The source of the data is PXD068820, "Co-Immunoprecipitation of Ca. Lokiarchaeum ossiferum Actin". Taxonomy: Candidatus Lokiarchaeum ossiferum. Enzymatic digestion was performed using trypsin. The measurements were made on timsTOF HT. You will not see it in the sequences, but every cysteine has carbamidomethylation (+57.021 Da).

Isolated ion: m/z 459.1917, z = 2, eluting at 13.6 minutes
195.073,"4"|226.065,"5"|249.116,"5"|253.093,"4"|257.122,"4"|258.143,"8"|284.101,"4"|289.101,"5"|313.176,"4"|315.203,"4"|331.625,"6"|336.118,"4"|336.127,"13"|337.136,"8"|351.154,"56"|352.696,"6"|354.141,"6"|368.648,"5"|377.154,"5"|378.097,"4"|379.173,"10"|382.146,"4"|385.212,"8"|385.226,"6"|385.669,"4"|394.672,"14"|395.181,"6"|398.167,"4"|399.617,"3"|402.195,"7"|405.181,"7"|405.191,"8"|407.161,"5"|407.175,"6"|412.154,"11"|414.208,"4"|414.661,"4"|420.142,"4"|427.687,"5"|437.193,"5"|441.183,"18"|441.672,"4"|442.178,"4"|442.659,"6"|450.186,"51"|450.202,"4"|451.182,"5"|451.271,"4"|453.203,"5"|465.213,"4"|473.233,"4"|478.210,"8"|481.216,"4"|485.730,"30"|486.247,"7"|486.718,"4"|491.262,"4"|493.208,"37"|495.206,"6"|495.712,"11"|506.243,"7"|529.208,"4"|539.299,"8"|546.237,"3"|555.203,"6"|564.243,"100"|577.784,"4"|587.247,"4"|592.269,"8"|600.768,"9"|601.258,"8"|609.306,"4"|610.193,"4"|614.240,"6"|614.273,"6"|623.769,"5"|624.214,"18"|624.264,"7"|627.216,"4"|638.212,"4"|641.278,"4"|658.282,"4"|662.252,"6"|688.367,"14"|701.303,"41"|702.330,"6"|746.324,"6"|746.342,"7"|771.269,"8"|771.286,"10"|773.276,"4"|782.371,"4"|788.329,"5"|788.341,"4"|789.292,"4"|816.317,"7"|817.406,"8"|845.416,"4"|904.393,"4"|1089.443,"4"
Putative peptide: ESHAGCEK, probability 99%
PTMs: only the fixed ones | Molecular formula: C35H56N12O15S | Mass error: -2.2 ppm | Explained intensity: 42% | Source protein: Albumin (ALB, P02769) | Protein positions: 81-88 | Species: Bos taurus | Observed mass: 916.369 Da | Residues the ladder does not order: G5-E7
Peaks accounted for:
| m/z | ion |
|---|---|
| 258.14 | y2-H2O |
| 336.13 | b3-H2O |
| 351.15 | y6^2 |
| 354.14 | b3 |
| 385.67 | y7-H2O^2 |
| 394.67 | y7^2 |
| 407.16 | b4-H2O |
| 450.19 | prec-H2O^2 |
| 493.21 | y4 |
| 546.24 | y5-H2O |
| 564.24 | y5 |
| 624.21 | b6-H2O |
| 701.30 | y6 |
| 771.27 | b7 |
| 788.34 | y7 |